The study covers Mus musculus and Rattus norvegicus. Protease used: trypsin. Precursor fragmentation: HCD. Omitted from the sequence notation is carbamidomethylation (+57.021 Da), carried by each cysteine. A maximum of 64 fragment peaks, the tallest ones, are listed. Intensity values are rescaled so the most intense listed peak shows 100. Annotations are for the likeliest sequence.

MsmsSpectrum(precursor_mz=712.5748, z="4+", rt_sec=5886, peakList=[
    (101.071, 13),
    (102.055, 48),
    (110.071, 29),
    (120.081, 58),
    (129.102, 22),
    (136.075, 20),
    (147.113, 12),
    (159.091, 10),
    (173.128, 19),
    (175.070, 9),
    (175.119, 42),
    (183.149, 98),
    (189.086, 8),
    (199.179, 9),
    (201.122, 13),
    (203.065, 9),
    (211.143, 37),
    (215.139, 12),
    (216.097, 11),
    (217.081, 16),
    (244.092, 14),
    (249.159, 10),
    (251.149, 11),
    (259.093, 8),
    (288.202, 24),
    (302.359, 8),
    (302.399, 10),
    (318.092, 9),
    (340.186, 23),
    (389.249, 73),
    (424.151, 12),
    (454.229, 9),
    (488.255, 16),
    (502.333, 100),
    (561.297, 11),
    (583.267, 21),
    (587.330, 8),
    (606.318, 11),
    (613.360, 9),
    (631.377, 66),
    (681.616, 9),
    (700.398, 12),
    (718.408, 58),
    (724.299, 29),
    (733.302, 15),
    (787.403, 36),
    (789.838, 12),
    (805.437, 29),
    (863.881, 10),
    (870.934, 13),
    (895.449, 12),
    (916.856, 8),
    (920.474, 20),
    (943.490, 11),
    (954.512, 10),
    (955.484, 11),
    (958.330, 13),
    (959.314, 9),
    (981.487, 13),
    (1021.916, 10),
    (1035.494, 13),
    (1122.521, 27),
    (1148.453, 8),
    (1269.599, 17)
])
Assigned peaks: 102.055 immonium E; 110.071 immonium H; 120.081 immonium F; 175.070 int SS; 175.119 y1+; 183.149 a2+; 189.086 int SE-CO; 203.065 int SD; 211.143 b2+; 215.139 int LT; 216.097 int EN-CO; 217.081 int SE; 244.092 int EN; 251.149 int HI; 259.093 int EE; 288.202 y2+; 318.092 int SDD; 340.186 b3+; 389.249 y3+; 454.229 b4+; 502.333 y4+; 583.267 b5+; 613.360 y5-H2O+; 631.377 y5+; 681.616 b17+++; 700.398 y6-H2O+; 718.408 y6+; 724.299 b12-H2O++; 733.302 b12++; 789.838 b13++; 805.437 y7+; 920.474 y8+; 1021.916 b17++; 1035.494 y9+; 1122.521 y10+; 1269.599 y11+
Interpretation: PIENEEEDDEKHIFSDDSSELTIR
Assignment confidence: 99%
Mods: none
Molecular formula: C119H183N31O50
Theoretical neutral mass: 2846.2730 Da
Mass error: -1.0 ppm
Share of listed intensity explained: 73%
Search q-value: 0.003
Observed mass: 2846.270 Da
Termini: one end was not made by the enzyme